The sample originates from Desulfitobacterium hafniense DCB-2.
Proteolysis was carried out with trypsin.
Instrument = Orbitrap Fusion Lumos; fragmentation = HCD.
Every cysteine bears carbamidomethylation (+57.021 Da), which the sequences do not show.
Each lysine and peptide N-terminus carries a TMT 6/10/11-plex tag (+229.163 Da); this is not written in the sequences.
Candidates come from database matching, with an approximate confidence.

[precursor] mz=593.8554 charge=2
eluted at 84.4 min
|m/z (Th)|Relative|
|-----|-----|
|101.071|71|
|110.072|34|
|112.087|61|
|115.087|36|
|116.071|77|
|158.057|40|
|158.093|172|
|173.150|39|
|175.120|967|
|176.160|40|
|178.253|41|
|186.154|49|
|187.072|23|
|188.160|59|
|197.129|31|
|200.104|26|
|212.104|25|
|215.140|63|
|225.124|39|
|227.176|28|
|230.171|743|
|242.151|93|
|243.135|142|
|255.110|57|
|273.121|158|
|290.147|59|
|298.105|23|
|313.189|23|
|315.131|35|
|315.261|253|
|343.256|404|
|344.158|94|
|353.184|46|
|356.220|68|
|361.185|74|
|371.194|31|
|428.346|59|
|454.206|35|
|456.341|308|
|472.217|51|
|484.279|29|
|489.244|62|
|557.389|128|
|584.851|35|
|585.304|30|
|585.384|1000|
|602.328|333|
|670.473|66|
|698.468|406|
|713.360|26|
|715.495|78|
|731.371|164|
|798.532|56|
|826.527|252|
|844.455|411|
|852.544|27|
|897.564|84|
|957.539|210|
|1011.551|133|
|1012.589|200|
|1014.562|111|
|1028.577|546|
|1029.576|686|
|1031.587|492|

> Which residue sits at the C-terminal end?
Arginine [R].

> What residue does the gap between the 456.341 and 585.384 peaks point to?
For a gap of 129.043, the match is glutamate (E), with residue mass 129.043.

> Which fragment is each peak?
175.120  y1+ +R
290.147  y2+ +D
361.185  y3+ +A
489.244  y4+ +Q
602.328  y5+ +L
731.371  y6+ +E
844.455  y7+ +L
343.256  b1+ +L
456.341  b2+ +L
585.384  b3+ +E
698.468  b4+ +L
826.527  b5+ +Q
897.564  b6+ +A
1012.589  b7+ +D
158.093  y1-NH3+
273.121  y2-NH3+
344.158  y3-NH3+
472.217  y4-NH3+
585.304  y5-NH3+
713.360  y6-H2O+
315.261  a1+
428.346  a2+
557.389  a3+
670.473  a4+
798.532  a5+
584.851  precursor-H2O++
187.072  AD internal
200.104  QA internal
215.140  LE-CO internal
225.124  LE-H2O internal
242.151  LQ internal
243.135  LE internal
313.189  LQA internal
315.131  QAD internal
353.184  ELQ-H2O internal
356.220  LEL internal
371.194  ELQ internal
484.279  LELQ internal
101.071  Imm-Q
112.087  Imm-R-NH3
230.171  tag ion

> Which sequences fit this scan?
LLELQADR, 0.99

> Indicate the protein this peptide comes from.
Copper-exporting P-type ATPase (Dhaf_3727, B8FRI3), residues 456 to 463.